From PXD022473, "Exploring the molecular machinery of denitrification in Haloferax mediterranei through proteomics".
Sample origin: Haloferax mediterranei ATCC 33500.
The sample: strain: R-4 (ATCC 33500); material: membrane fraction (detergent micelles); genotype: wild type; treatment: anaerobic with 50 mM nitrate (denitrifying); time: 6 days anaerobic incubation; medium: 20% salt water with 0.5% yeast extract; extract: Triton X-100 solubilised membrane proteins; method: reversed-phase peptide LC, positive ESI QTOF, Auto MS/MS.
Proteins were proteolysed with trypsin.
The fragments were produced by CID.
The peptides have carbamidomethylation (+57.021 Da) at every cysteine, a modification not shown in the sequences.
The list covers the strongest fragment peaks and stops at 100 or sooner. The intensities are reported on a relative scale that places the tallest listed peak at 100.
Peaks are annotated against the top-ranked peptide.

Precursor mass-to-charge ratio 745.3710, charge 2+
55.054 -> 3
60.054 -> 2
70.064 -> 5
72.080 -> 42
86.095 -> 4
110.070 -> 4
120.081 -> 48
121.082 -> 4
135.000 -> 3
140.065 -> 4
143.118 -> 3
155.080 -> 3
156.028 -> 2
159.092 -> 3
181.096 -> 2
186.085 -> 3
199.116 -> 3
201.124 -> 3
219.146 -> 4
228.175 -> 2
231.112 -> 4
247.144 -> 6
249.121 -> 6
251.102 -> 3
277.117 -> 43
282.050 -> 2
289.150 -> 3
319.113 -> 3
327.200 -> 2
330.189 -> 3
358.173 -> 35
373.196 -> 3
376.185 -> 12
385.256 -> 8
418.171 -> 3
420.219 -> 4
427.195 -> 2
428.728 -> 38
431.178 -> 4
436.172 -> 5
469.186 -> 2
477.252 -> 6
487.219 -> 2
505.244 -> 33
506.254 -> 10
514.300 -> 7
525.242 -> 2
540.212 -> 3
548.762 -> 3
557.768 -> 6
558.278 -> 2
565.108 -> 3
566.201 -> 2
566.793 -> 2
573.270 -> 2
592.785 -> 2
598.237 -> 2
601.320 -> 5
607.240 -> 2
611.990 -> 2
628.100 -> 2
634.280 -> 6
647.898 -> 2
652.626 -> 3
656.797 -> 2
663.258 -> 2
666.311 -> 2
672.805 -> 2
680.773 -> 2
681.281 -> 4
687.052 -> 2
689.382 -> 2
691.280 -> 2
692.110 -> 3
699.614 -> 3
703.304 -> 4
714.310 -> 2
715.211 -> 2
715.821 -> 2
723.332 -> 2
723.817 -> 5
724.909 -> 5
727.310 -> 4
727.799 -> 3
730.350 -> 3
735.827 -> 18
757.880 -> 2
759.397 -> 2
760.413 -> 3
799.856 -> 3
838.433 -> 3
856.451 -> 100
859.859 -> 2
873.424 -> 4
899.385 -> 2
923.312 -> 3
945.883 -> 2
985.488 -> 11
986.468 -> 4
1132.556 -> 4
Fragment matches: 385.256: y3 +PLR, 514.300: y4 +E, 601.320: y5 +S, 759.397: y7 +GT, 856.451: y8 +P, 428.728: y8++, 985.488: y9 +E, 1132.556: y10 +F, 566.793: y10++, 358.173: b3 +[-17.0265]-QFV, 505.244: b4 +F, 634.280: b5 +E, 838.433: y8-H2O, 420.219: y8-NH3++, 558.278: y10-NH3++, 714.310: b6-NH3, 231.112: a2, 155.080: int. PG, 219.146: int. FV-CO, 247.144: int. FV, 249.121: int. FE-CO, 277.117: int. FE, 376.185: int. VFE, 70.064: immonium P, 72.080: immonium V, 86.095: immonium L/I, 120.081: immonium F
Possible identities:
* [-17.0265]-QFVFEPGTSEPLR (99%)
Mods: cyclisation to pyroglutamate on the N-terminus | Chemical formula: C69H100N16O21 | Calculated mass: 1488.7249 Da | Mass error: +1.7 ppm | Bond coverage: 7 of 12 | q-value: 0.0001 | Protein's organism: Haloferax mediterranei | Measured neutral mass: 1488.727 Da | Residues the ladder does not order: Q1-V3, G7-T8, P11-R13